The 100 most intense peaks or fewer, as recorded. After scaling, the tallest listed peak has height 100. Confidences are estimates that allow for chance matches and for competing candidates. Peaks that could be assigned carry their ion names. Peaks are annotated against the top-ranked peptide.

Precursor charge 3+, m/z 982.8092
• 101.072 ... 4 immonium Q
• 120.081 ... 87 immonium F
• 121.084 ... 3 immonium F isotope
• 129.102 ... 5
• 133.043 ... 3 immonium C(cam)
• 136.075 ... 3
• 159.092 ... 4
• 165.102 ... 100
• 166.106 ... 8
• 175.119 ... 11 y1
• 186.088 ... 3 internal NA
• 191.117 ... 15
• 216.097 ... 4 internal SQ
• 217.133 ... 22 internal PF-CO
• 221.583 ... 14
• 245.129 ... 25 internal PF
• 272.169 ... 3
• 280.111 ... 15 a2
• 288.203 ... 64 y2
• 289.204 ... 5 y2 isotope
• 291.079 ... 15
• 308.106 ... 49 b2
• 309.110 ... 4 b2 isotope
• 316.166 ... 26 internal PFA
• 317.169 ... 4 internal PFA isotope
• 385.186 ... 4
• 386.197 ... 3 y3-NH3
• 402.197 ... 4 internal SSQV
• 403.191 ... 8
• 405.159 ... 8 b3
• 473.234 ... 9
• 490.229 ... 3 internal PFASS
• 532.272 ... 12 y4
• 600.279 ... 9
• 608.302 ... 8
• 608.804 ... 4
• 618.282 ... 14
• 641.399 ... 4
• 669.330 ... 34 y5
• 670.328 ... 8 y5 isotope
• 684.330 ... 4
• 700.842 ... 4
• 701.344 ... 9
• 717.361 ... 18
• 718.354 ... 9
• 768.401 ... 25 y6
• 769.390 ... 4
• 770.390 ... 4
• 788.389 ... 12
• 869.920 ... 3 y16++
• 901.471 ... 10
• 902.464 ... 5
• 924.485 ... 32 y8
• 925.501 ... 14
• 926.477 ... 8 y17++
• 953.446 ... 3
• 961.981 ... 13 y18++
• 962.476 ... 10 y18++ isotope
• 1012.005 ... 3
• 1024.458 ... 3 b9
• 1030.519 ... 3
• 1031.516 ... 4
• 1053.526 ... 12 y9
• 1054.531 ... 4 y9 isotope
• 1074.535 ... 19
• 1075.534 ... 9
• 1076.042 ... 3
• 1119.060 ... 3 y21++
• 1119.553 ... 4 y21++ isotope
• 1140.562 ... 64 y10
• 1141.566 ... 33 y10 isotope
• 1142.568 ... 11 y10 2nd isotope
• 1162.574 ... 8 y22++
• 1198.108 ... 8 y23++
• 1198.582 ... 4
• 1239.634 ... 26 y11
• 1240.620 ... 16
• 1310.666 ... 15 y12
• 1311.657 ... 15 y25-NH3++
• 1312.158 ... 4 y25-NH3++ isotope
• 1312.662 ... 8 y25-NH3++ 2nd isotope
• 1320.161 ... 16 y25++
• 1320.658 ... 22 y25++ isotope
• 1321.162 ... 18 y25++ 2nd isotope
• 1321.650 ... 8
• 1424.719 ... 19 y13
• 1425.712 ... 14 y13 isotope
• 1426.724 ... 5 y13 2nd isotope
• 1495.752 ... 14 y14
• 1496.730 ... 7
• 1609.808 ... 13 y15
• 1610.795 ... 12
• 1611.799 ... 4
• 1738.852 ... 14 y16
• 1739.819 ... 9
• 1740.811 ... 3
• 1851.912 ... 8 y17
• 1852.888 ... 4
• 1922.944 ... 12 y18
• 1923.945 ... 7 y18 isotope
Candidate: FC(cam)PFASSQVALENANAVSEGVVHEDLR
Confidence: very high, 99%
Molecular formula: C127H196N36O43S
Error: +2.7 ppm
Explained intensity: 67%
Measured neutral mass: 2945.406 Da
Order not shown by the fragments: F1-C2, S7-V9, G20-V21, E24-D25

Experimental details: The analysed material came from Homo sapiens. Conditions of this sample: material: liver tissue; method: LC-MS/MS, Q Exactive HF. Which fragmentation method? HCD.